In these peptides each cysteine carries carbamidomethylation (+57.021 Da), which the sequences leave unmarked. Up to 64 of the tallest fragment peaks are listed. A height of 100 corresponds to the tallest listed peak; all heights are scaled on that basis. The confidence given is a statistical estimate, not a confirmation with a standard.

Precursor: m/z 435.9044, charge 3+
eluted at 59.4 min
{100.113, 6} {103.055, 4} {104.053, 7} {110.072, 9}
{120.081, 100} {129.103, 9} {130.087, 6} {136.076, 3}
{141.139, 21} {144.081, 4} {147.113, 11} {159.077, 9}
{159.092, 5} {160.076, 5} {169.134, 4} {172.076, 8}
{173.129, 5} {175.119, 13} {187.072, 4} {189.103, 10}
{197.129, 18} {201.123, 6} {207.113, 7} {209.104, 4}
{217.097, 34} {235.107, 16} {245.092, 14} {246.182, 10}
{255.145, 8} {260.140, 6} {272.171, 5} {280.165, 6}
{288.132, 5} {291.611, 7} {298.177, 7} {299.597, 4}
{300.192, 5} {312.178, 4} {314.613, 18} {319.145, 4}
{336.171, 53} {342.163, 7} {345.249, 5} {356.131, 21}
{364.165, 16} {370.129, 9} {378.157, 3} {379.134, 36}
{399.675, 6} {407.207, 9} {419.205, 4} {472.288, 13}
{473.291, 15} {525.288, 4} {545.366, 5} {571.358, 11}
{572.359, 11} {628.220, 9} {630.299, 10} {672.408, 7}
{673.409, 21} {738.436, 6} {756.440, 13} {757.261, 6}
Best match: DFRPNMSIVVK, probable, 85%
Calculated mass: 1304.6911 Da
Precursor error: +0.2 ppm
Explained intensity: 28%
Bonds covered: 6 of 10
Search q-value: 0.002
Precursor neutral mass: 1304.691 Da
Assignments: 104.05 M immonium; 120.08 F immonium; 129.10 y1-H2O; 130.09 y1-NH3; 147.11 y1; 173.13 y3++; 235.11 a2; 245.09 b2-H2O; 246.18 y2; 300.19 int. SIV; 345.25 y3; 419.21 b3; 545.37 y5; 630.30 b5

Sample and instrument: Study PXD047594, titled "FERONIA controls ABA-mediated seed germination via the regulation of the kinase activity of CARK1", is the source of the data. Sampled organism(s): Arabidopsis thaliana. Experimental condition: material: immunoprecipitated protein; extract: immunoprecipitation, tryptic digest. The sample was digested using trypsin. Fragmentation by HCD; spectra measured on Q Exactive HF.